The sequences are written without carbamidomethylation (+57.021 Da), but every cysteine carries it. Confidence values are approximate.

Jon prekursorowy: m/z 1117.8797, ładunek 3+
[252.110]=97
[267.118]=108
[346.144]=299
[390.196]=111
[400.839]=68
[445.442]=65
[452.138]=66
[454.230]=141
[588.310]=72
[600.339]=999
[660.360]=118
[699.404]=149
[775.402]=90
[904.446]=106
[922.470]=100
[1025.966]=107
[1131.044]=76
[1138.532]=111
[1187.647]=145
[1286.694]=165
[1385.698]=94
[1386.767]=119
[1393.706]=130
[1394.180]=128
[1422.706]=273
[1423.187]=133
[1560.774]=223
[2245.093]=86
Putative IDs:
1. VDMYGPSTCEDNFIHTVVVFNVQVPINEK: 90%
PTMs: only the fixed ones | Elemental formula: C149H227N37O47S2 | Calculated mass: 3350.5951 Da | Precursor mass error: +6.6 ppm | Explained intensity: 54% | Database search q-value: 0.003 | Measured neutral mass: 3350.617 Da | Residues whose order the peaks leave open: V1-M3, Y4-G5, P6-V18, F20-Q23, P25-I26, N27-K29
Fragment matches: b3 at 346.144; y3 at 390.196; int(PINE) at 454.230; y5 at 600.339; y6 at 699.404; y10 at 1187.647; y11 at 1286.694; y24^2 at 1393.706; y27-NH3^2 at 1560.774

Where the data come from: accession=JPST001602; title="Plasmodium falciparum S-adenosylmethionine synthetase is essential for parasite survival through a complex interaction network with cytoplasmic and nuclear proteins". Sample details: organism: Plasmodium falciparum; strain: NF54; extract: streptavidin pull-down of biotinylated proteins; method: nanoLC-MS/MS Orbitrap Exploris 480 DDA positive mode. enzyme=trypsin. These are HCD spectra.